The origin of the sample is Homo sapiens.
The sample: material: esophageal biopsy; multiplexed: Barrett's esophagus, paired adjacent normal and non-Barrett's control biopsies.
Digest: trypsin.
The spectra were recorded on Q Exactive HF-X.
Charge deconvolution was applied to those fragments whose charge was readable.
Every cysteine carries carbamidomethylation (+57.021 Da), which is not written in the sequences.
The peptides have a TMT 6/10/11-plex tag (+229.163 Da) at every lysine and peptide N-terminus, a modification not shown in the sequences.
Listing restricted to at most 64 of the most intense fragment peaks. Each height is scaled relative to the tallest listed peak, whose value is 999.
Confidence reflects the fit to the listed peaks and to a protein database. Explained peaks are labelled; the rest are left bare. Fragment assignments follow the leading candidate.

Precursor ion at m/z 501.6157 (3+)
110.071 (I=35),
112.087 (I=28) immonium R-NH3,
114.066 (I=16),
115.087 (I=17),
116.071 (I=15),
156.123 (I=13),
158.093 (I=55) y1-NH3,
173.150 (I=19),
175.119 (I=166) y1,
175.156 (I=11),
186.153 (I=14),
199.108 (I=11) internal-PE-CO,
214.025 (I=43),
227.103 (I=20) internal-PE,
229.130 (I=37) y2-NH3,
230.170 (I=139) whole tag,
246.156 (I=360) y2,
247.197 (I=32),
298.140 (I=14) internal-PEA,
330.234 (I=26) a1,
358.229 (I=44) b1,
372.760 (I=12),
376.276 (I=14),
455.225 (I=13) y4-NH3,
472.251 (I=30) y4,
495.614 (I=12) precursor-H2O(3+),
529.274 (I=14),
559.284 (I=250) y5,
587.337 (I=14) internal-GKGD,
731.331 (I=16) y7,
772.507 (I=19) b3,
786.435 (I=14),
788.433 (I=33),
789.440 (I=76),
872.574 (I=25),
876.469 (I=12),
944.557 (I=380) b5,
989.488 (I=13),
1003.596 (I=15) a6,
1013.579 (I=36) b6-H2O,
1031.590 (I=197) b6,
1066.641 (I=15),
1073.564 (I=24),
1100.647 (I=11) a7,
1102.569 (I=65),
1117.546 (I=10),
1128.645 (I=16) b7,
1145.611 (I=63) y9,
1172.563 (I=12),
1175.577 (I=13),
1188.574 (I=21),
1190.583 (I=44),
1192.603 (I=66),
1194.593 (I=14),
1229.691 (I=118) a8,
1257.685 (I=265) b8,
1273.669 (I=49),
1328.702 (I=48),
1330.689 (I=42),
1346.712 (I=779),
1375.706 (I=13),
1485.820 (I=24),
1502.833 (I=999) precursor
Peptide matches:
1. QGKGDSPEAR [0.99]
Elemental formula: C57[13C]8H109N17[15N]2O21
Calculated mass: 1501.8254 Da
Explained intensity: 67%
Backbone bonds with an ion: 7 of 9
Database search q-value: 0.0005
Measured neutral mass: 1501.825 Da
Residues whose order the peaks leave open: G2-K3, G4-D5